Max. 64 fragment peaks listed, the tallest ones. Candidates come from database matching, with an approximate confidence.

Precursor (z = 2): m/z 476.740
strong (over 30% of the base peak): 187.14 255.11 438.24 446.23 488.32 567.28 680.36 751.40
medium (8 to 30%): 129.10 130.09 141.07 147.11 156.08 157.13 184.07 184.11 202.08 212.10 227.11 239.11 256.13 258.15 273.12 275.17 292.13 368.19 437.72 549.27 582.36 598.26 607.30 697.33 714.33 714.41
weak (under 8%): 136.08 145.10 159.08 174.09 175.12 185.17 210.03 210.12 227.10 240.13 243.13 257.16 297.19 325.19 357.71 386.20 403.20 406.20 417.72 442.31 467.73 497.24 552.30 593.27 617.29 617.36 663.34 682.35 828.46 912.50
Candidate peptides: {"(carb)-GTAIEYQK": 0.80}
Fragment matches: {"y(1)": 147.11, "y(2)": 275.17, "y(3)": 438.24, "y(4)": 567.28, "y(5)": 680.36, "y(6)": 751.40, "b(2)": 202.08, "b(3)": 273.12, "b(4)": 386.20, "y(1)-H2O": 129.10, "y(1)-NH3": 130.09, "y(2)-H2O": 257.16, "y(2)-NH3": 258.15, "y(4)-H2O": 549.27, "y(5)-NH3": 663.34, "y(7)-H2O++": 417.72, "b(2)-H2O": 184.07, "b(3)-H2O": 255.11, "b(4)-H2O": 368.19, "b(5)-H2O": 497.24, "a(2)": 174.09, "parent-H2O++": 467.73, "internal-IE": 243.13, "internal-YQ": 292.13, "internal-IEY": 406.20, "immonium Y": 136.08}

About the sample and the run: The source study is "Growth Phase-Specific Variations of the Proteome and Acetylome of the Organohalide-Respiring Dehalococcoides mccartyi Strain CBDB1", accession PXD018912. The sample under study is from Dehalococcoides mccartyi CBDB1. Experimental condition: strain: CBDB1; material: cells; medium: carbonate-buffered synthetic medium with acetate, hydrogen and 1,2,3-trichlorobenzene. The digest was prepared with trypsin.